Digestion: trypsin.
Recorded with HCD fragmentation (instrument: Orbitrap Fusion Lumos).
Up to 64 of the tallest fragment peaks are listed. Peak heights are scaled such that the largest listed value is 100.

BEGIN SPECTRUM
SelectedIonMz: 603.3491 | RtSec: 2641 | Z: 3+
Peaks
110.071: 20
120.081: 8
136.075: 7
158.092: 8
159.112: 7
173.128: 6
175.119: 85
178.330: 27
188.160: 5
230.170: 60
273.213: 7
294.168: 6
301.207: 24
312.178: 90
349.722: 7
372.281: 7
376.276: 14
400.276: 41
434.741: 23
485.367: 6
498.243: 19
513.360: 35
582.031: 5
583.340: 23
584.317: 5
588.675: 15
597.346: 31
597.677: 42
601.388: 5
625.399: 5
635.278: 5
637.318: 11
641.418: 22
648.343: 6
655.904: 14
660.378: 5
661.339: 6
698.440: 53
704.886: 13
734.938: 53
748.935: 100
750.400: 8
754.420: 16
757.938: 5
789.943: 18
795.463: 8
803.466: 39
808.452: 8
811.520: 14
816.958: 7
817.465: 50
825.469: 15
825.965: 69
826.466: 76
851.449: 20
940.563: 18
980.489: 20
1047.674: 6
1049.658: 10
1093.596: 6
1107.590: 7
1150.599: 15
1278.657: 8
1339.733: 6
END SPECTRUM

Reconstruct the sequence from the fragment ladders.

The 3+ precursor at m/z 603.3491 corresponds to a neutral mass of 1807.025 Da.

Take water plus a proton (19.018) as the start and read the y series from the C-terminus:
y1 175.119: +156.101 = R
y2 312.178: +137.059 = H
y ion 498.243: +186.065 = a gap (could be W, or A + D, or E + G, in either order)
Intact peptide (MH+) less the final y ion: 1309.79 = a gap (residues unknown)

b series, reading in from the N-terminus, initial value a proton (1.007):
b1 301.207: +300.200 = A with the terminal +229.16
b2 400.276: +99.069 = V
b3 513.360: +113.084 = L/I
b4 641.418: +128.058 = Q
b5 698.440: +57.022 = G
b6 811.520: +113.080 = L/I
b7 940.563: +129.043 = E

Between the cleavages of b 940.563 and y 498.243, by the precursor mass: 370.23 = a gap (residues unknown)

What the steps support is [TMT6plex]-AVLQGLE[370.23][186.065]HR; they leave the rest open. Mass does not tell L from I, so L stands for either.

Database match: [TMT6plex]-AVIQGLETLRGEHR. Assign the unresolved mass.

TLR weighs 370.233, for the gap of 370.23.
GE weighs 186.064, for the gap of 186.065.
Its calculated mass is 1807.027 Da, and the precursor gives 1807.025.

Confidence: 99%
Annotation: 748.935: b12++, 312.178: y2, 175.119: y1, 230.170: intact tag, 698.440: b5, 817.465: b13++, 597.677: parent-NH3+++, 400.276: b2, 513.360: b3, 597.346: parent-H2O+++, 301.207: b1, 434.741: y7++, 641.418: b4, 980.489: y8-NH3, 851.449: y7-NH3, 110.071: imm. H, 498.243: y4, 940.563: b7, 754.420: y13++, 1150.599: y10-NH3, 655.904: b10++, 811.520: b6, 704.886: y12++, 637.318: y5-NH3, 158.092: y1-NH3, 750.400: y6-NH3, 808.452: b13-H2O++, 1278.657: y11-NH3, 273.213: a1, 372.281: a2, 294.168: y2-H2O, 485.367: a3, 648.343: y11++, 584.317: y10++